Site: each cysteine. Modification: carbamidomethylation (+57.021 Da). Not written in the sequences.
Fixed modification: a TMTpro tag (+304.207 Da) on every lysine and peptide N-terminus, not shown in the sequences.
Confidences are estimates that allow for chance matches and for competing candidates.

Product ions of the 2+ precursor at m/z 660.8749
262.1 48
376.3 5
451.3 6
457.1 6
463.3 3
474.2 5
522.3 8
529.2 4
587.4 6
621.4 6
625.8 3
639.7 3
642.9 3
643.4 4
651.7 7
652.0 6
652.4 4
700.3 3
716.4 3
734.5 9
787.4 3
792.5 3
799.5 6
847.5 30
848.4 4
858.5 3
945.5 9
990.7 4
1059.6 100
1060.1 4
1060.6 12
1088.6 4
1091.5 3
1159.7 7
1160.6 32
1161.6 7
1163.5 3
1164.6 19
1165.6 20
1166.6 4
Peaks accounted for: y2 = 262.1 | b1 = 376.3 | y4-NH3 = 457.1 | b2 = 463.3 | y4 = 474.2 | y5 = 587.4 | b4 = 621.4 | precursor-H2O(2+) = 652.0 | y6 = 700.3 | b5-H2O = 716.4 | b5 = 734.5 | y7 = 787.4 | b6 = 847.5 | b6 M+1 = 848.4 | y8 = 858.5 | y9 = 945.5 | b8 = 1059.6
Suggested sequence: ASASILPDSR, very high, 99%
Mods: only the fixed ones
Chemical formula: C50[13C]7H98N14[15N]2O19
Calculated monoisotopic mass: 1319.7370 Da
Error: -1.3 ppm
Backbone bonds with an ion: 7 of 9
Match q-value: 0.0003
Precursor neutral mass: 1319.735 Da
Stretches of unproven order: P7-D8, S9-R10

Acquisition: The material is from Streptomyces formicae. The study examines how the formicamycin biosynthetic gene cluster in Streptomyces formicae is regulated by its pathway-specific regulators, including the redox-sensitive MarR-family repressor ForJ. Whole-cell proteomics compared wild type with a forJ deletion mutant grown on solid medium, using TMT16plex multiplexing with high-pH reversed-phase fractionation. Experimental condition: material: whole-cell biomass; medium: SFM agar; time: 5 days growth. Proteolysis: trypsin. Precursors were fragmented using CID; instrument: Orbitrap Eclipse. Fragment masses are of low resolution, good to about 0.5 m/z.